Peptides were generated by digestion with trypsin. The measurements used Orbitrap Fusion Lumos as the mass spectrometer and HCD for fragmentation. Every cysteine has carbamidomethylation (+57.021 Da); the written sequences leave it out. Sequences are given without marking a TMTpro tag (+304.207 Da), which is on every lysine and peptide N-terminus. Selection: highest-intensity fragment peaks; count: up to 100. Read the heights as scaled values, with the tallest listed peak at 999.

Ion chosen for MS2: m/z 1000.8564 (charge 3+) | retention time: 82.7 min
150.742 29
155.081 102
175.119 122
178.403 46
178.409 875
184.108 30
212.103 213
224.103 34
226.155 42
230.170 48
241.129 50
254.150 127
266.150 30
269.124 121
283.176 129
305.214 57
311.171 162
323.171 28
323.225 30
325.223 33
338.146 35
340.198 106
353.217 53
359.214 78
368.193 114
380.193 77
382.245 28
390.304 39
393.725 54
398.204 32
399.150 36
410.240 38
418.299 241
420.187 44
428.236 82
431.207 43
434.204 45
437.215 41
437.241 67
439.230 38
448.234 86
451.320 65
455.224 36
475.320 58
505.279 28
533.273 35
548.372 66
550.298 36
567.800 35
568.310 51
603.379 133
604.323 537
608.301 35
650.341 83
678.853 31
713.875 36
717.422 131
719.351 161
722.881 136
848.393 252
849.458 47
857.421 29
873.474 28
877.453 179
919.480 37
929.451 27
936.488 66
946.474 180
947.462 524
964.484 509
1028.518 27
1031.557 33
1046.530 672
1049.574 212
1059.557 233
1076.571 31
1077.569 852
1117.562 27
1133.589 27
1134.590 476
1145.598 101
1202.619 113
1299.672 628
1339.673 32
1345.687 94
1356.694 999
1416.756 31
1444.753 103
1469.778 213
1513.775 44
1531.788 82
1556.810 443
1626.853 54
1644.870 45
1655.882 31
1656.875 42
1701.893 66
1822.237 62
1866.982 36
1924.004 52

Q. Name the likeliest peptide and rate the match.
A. IGQNCSIGPNVSLGPGVVVEDGVCIR
Conf.: 99%

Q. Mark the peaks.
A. int(GP) (155.081) | y1 (175.119) | int(PN-CO) (184.108) | int(PN) (212.103) | int(PGV) (254.150) | int(GPN) (269.124) | intact tag (305.214) | int(PNV) (311.171) | int(PGVV) (353.217) | int(GPNV) (368.193) | a1 (390.304) | int(PNVS) (398.204) | b1 (418.299) | y3-NH3 (431.207) | y3 (448.234) | b2 (475.320) | int(PNVSLG) (568.310) | b3 (603.379) | y5 (604.323) | y12 2+ (650.341) | y13 2+ (678.853) | b4 (717.422) | y6 (719.351) | y7 (848.393) | a5 (849.458) | b5 (877.453) | y8-H2O (929.451) | a6 (936.488) | b6-H2O (946.474) | y8 (947.462) | b6 (964.484) | y9-H2O (1028.518) | y9 (1046.530) | a7 (1049.574) | b7-H2O (1059.557) | b7 (1077.569) | b8-NH3 (1117.562) | b8 (1134.590) | y10 (1145.598) | y11 (1202.619) | y12 (1299.672) | y13-NH3 (1339.673) | b10 (1345.687) | y13 (1356.694) | a11 (1416.756) | b11 (1444.753) | y14 (1469.778) | b12-H2O (1513.775) | b12 (1531.788) | y15 (1556.810) | b13-H2O (1626.853) | b13 (1644.870) | y16 (1655.882) | y16 iso1 (1656.875) | b14 (1701.893) | y18 (1866.982) | y19 (1924.004)